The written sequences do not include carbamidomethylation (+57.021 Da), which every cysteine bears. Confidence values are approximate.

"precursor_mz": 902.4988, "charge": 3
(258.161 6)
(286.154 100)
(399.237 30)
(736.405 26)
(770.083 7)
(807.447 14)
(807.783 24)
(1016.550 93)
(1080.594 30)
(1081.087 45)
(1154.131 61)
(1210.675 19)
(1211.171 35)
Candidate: VWIFKGEVIGGRQEELKPQAPAPR (60%); or none of these (40%)
Assignments: 736.405 -> y7 | 1016.550 -> y19^2 | 1080.594 -> y20^2 | 1154.131 -> y21^2 | 1210.675 -> y22^2 | 807.447 -> y22^3 | 286.154 -> b2 | 399.237 -> b3 | 258.161 -> a2 | 807.783 -> y22^3 iso1 | 1081.087 -> y20^2 iso1 | 1211.171 -> y22^2 iso1

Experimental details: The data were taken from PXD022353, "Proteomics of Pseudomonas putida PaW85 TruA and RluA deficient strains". This one is from Pseudomonas putida KT2440. The sample: strain: PaW85 (KT2440 isogenic); material: whole cells; genotype: wild type; medium: M9 glucose + casamino acids; time: mid-log phase. Digestion protease: trypsin. Tandem mass spectra were obtained on LTQ Orbitrap XL.